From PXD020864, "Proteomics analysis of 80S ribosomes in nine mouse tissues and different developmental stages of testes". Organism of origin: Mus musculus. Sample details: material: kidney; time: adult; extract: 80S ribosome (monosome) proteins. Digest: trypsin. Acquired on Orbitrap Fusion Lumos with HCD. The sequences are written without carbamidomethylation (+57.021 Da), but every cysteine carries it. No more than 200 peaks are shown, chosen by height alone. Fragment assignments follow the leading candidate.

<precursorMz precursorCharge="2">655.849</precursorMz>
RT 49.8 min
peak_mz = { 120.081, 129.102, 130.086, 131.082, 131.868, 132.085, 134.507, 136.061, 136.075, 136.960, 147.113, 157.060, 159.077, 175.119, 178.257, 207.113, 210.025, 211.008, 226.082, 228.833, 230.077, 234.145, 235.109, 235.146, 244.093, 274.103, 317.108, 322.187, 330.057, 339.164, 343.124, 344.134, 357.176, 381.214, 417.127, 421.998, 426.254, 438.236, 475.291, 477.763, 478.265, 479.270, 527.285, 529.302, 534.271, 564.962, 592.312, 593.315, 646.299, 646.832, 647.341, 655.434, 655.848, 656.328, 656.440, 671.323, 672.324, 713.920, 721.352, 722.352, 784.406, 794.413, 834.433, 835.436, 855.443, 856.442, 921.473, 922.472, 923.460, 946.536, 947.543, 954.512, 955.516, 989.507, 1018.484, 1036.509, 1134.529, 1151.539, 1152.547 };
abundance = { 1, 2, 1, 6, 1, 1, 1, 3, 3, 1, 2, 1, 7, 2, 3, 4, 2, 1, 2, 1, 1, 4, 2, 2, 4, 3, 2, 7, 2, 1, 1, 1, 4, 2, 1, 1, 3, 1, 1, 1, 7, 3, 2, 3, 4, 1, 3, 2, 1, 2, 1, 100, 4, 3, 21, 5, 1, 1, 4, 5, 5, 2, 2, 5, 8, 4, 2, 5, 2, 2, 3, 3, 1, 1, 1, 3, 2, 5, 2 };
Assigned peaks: [(175.119, "y1 +R"), (322.187, "y2 +F"), (534.271, "y4 +PD"), (671.323, "y5 +H"), (784.406, "y6 +I"), (855.443, "y7 +A"), (954.512, "y8 +V"), (477.763, "y8^2"), (244.093, "b2 +EN"), (357.176, "b3 +L"), (527.285, "b5 +VA"), (989.507, "b9"), (226.082, "b2-H2O"), (339.164, "b3-H2O"), (438.236, "b4-H2O"), (646.832, "precursor-H2O^2"), (655.848, "precursor^2"), (120.081, "immonium F"), (672.324, "y5+i"), (856.442, "y7+i"), (955.516, "y8+i")]
Putative IDs: {"ENLVAIHPDFR": 0.99}
Chemical formula: C59H91N17O17
Calculated mass: 1309.6779 Da
Bond coverage: 8 of 10
Species: Mus musculus
Measured neutral mass: 1309.683 Da
Probably mixed in: SADNSLENPFSK (2+, m/z 654.80): y1 147.113, b2 159.077, y2 234.145, b3 274.103, y3 381.214, y4 478.265, y5 592.312, y6 721.352, y7 834.433, y8 921.473